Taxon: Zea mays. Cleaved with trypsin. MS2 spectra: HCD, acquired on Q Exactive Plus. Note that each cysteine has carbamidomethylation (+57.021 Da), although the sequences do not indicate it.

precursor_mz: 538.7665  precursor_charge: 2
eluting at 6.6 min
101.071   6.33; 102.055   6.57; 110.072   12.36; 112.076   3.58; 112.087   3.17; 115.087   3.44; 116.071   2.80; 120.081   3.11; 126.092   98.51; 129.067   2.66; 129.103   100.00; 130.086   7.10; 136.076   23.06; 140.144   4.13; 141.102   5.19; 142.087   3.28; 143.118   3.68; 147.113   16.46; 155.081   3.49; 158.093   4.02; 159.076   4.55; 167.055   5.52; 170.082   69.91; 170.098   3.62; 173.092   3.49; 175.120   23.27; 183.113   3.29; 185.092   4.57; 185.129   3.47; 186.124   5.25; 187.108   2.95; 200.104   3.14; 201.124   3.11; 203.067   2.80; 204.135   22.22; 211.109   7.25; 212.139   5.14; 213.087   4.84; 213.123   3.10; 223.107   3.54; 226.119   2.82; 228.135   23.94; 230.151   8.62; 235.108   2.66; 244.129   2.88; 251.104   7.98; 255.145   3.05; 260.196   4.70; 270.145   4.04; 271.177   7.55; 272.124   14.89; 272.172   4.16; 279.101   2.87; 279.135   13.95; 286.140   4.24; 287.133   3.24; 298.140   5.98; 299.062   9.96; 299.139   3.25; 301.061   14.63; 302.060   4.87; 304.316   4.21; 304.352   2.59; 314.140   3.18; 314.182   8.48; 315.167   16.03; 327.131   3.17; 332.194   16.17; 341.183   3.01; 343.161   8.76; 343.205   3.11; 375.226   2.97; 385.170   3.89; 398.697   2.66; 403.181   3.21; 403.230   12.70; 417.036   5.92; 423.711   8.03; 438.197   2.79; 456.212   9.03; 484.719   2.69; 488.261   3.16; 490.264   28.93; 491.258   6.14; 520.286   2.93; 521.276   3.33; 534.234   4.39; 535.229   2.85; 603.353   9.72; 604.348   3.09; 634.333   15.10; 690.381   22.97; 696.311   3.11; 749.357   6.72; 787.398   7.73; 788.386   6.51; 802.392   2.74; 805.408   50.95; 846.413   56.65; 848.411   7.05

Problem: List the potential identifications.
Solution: GK[+86.0004]DSLSAQGK
Confidence in the match: confident, 99%

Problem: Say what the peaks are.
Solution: 129.103 = y1-H2O, 805.408 = y8, 490.264 = y5, 690.381 = y7, 204.135 = y2, 147.113 = y1, 332.194 = y3, 315.167 = y3-NH3, 272.124 = b2, 403.230 = y4, 603.353 = y6, 314.182 = y3-H2O, 787.398 = y8-H2O, 130.086 = y1-NH3, 788.386 = y8-NH3, 101.071 = imm. Q, 491.258 = y5+i, 186.124 = y2-H2O, 287.133 = internal SAQ, 403.181 = internal DSLS, 604.348 = y6+i, 187.108 = y2-NH3, 244.129 = a2

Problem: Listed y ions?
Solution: y1, y2, y3, y4, y5, y6, y7 and y8.

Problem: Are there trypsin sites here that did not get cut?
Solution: None present.

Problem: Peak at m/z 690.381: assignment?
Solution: The ion y7 accounts for m/z 690.381: the last 7 residues (SLSAQGK), charge 1+.